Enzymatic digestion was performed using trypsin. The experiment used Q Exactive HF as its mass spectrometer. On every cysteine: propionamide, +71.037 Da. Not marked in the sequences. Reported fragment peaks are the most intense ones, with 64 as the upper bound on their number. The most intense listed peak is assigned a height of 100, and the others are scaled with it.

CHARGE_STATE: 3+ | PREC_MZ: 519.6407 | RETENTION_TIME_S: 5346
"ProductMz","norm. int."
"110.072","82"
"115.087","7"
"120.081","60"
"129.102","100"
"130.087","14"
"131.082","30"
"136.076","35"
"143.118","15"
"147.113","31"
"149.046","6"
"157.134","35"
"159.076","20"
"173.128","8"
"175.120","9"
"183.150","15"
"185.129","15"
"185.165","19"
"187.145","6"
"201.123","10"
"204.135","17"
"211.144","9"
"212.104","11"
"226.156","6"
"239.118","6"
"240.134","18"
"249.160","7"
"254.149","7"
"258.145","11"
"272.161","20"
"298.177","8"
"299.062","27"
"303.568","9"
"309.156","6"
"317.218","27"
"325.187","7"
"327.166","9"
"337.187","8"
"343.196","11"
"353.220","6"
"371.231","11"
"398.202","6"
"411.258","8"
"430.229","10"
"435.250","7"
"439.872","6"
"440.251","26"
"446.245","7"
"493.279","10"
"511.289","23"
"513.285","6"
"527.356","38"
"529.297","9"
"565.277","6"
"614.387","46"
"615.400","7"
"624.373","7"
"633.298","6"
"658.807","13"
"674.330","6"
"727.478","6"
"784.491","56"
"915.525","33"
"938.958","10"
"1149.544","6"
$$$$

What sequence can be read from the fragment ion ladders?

Precursor record: m/z 519.6407 | charge 3+ | neutral mass 1555.900 Da.

Here is the y series, read from the C-terminus and starting from water plus a proton (19.018):
y1 147.113: +128.095 = K
y2 204.135: +57.022 = G
y3 317.218: +113.083 = L/I
y5 527.356: +210.138 = possibly L/I + P
y6 614.387: +87.031 = S
y7 727.478: +113.091 = L/I
y8 784.491: +57.013 = G
y9 915.525: +131.034 = M
What is left from the last y ion to MH+: 641.38 = a gap, not read here

Start at 1.007 (a proton) and follow the b series from the N-terminus:
b2 159.076: +158.069 = possibly A + S, or G + T
b3 272.161: +113.085 = L/I
b4 343.196: +71.035 = A
b5 430.229: +87.033 = S
b6 529.297: +99.068 = V

Joining the ladders at b 529.297 and y 915.525: 113.09 = L/I

These steps get as far as (158.069 Da)LASVLMGLS(210.138 Da)LGK, leaving the gaps open. Leu and Ile weigh the same, so both are written L.

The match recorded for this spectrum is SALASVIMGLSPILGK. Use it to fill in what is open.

158.069 Da is SA, whose residues add up to 158.069.
210.138 Da is PI, whose residues add up to 210.137.
The peptide's calculated mass is 1555.901 Da.

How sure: 99%
Fragment assignments:
129.102  y1-H2O
130.087  y1-NH3
131.082  a2
147.113  y1
159.076  b2
204.135  y2
240.134  int. ASV-H2O
254.149  b3-H2O
258.145  int. ASV
272.161  b3
298.177  int. LSP
317.218  y3
325.187  b4-H2O
343.196  b4
371.231  int. LASV
411.258  int. LSPI
430.229  b5
511.289  b6-H2O
527.356  y5
529.297  b6
614.387  y6
624.373  b7-H2O
727.478  y7
784.491  y8
915.525  y9